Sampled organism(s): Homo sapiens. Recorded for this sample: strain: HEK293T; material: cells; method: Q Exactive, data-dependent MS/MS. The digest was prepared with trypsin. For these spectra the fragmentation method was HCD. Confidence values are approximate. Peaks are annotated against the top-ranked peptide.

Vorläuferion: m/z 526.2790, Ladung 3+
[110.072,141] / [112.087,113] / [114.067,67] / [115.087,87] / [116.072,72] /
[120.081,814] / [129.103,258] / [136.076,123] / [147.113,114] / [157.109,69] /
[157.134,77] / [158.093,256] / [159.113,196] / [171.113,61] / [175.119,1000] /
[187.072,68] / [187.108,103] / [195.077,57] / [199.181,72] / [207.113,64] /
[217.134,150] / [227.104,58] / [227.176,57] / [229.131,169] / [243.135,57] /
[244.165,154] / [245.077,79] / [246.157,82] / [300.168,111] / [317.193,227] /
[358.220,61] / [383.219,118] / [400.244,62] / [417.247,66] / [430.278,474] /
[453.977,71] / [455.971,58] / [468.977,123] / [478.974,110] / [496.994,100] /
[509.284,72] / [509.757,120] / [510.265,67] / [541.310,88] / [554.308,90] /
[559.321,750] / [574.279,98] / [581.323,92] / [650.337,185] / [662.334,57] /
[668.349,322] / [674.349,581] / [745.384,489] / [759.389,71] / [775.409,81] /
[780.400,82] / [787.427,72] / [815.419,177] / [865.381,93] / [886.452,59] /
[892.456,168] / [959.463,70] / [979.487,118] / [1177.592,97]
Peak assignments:
mz,ion
112.087,imm(R-NH3)
120.081,imm(F)
157.109,y1-H2O
158.093,y1-NH3
175.119,y1
187.072,internal AD
229.131,y2-NH3
243.135,internal EL
245.077,internal DE
246.157,y2
300.168,y3-NH3
317.193,y3
383.219,b3-NH3
400.244,b3
430.278,y4
509.757,b9++
541.310,y5-H2O
559.321,y5
574.279,b10++
668.349,b6-NH3
674.349,y6
745.384,y7
815.419,b7-NH3
886.452,b8-NH3
892.456,y8
979.487,y9
1177.592,y11
Likeliest peptide: RSRPTSFADELAAR (0.99)
Elemental formula: C66H109N23O22
Calculated monoisotopic mass: 1575.8118 Da
Precursor error: +2.2 ppm
Matched intensity: 66%
Precursor neutral mass: 1575.815 Da
Residues the ladder does not order: R1-R3, P4-T5